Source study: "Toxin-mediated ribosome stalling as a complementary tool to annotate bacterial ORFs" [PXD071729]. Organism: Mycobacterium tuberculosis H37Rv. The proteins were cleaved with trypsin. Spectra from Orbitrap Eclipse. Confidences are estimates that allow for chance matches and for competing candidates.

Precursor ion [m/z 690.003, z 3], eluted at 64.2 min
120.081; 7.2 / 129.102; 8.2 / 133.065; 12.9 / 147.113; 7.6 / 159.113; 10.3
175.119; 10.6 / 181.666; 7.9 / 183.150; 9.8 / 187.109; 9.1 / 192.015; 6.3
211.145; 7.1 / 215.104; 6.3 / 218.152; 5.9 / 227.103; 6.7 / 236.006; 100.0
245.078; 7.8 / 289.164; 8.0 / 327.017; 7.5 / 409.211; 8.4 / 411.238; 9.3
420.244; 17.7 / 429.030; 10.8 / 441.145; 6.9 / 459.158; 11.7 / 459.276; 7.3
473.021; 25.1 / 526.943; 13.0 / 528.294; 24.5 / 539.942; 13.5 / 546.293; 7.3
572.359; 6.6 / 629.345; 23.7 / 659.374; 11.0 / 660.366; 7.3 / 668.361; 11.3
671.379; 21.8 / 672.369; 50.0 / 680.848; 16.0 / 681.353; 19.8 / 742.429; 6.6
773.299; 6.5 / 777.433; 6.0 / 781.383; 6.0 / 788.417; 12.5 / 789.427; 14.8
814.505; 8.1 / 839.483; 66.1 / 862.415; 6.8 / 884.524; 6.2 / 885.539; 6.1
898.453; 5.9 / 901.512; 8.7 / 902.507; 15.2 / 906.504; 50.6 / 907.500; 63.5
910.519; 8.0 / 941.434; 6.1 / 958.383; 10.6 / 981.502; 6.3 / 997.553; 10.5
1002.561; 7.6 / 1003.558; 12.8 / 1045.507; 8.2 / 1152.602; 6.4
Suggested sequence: VDDGPSSDANLSAPLTPQQR (confidence 0.99)
Formula: C85H138N26O34
Monoisotopic mass: 2066.9869 Da
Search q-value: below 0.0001
Residues the ladder does not order: V1-D2, D3-D8, A9-N10, P17-Q19
Fragment matches: {"175.119": "y1", "187.109": "a2", "215.104": "b2", "411.238": "y7-18^2+", "420.244": "y7^2+", "528.294": "y4", "629.345": "y5", "742.429": "y6", "773.299": "b8", "839.483": "y7", "910.519": "y8", "958.383": "b10", "997.553": "y9"}
Looks chimeric with: EDMTLEEAQIAK [z=2] - y1 147.113, y2 218.152, b2 245.078, y6 659.374, y7 788.417, y8 901.512, y9 1002.561